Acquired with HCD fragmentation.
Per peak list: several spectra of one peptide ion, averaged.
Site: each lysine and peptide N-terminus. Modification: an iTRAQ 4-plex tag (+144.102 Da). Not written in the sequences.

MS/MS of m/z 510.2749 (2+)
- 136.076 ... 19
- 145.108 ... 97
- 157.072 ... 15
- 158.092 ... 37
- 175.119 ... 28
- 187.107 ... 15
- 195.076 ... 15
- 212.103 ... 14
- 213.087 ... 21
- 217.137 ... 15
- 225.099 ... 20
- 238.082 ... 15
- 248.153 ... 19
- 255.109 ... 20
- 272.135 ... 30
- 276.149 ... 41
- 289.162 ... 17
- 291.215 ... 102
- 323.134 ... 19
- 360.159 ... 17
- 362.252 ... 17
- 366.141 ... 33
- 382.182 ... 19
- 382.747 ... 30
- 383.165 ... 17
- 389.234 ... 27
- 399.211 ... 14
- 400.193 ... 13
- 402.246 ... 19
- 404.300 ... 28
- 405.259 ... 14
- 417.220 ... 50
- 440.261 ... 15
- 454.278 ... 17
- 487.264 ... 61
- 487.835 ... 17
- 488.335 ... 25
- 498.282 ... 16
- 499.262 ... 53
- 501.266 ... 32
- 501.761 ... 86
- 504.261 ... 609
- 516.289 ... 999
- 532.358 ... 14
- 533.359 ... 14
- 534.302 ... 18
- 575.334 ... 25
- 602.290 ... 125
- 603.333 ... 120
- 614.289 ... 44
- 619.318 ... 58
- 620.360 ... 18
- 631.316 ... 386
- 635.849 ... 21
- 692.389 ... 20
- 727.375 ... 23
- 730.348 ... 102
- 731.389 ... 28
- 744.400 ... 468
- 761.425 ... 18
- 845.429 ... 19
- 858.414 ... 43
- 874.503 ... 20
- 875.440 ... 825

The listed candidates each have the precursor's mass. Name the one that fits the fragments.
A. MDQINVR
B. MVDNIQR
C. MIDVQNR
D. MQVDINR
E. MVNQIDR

Best fit: C

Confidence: 99%
Fragment matches:
whole tag: 145.108
y1-NH3: 158.092
y1: 175.119
a1: 248.153
y2-NH3: 272.135
b1: 276.149
y2: 289.162
b2: 389.234
y3-H2O: 399.211
y3-NH3: 400.193
y3: 417.220
y4-H2O: 498.282
y4-NH3: 499.262
p-H2O(2+): 501.266
p-NH3(2+): 501.761
b3: 504.261
y4: 516.289
a4: 575.334
b4: 603.333
y5-NH3: 614.289
y5: 631.316
y6-NH3: 727.375
b5: 731.389
y6: 744.400
b6: 845.429